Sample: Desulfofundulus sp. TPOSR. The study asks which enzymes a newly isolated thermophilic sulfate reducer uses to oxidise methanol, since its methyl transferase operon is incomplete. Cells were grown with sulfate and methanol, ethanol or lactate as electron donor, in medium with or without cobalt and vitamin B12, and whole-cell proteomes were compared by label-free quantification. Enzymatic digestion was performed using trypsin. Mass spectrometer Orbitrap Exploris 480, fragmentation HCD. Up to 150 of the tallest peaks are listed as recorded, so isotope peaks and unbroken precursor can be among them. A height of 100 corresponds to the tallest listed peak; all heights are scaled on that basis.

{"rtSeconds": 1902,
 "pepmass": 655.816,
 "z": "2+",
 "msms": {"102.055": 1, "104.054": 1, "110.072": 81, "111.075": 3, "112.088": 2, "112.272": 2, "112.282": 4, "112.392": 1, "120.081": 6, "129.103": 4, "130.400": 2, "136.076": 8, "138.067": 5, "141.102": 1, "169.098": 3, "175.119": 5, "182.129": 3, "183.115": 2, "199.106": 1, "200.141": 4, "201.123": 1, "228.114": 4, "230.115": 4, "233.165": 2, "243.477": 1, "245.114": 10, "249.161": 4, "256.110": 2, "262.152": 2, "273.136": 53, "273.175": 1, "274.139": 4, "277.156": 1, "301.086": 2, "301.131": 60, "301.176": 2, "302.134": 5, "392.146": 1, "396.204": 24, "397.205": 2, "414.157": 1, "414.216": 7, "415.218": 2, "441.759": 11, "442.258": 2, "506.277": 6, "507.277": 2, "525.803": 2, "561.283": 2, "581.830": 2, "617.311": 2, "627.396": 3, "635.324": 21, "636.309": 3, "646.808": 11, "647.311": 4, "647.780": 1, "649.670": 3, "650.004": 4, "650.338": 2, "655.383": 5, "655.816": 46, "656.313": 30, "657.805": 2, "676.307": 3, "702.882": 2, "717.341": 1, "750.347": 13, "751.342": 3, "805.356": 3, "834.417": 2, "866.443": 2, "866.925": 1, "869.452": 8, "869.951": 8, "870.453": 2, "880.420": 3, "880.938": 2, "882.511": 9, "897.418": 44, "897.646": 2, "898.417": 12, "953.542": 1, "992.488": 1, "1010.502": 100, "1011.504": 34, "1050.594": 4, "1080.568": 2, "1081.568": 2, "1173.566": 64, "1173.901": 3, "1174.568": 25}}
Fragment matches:
- 175.119: y1 +R
- 262.152: y2 +S
- 506.277: y4 +ML
- 635.324: y5 +E
- 750.347: y6 +D
- 897.418: y7 +F
- 1010.502: y8 +L
- 1173.566: y9 +Y
- 301.131: b2 +HY
- 414.216: b3 +L
- 561.283: b4 +F
- 676.307: b5 +D
- 805.356: b6 +E
- 617.311: y5-H2O
- 992.488: y8-H2O
- 396.204: b3-H2O
- 273.136: a2
- 646.808: parent-H2O(2+)
- 655.816: parent(2+)
- 183.115: int. LS-H2O
- 201.123: int. LS
- 249.161: int. YL-CO
- 277.156: int. YL
- 392.146: int. FDE
- 102.055: imm E
- 104.054: imm M
- 110.072: imm H
- 112.088: imm R-NH3
- 120.081: imm F
- 136.076: imm Y
- 111.075: imm H+i
- 274.139: a2+i
- 302.134: b2+i
- 397.205: b3-H2O+i
- 415.218: b3+i
- 507.277: y4+i
- 647.311: parent-H2O(2+)+i
- 656.313: parent(2+)+i
- 898.417: y7+i
- 1011.504: y8+i
- 1174.568: y9+i
Plausible peptides: {"HYLFDEMLSR": "confident, 99%"}
Mods: none; Calculated mass: 1309.6125 Da; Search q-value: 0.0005; Protein: Flavorubredoxin (SAMN02745219_01640, A0A1M6G5M6); Position in protein: 52-61; Measured neutral mass: 1309.617 Da; Order taken from the database: M7-L8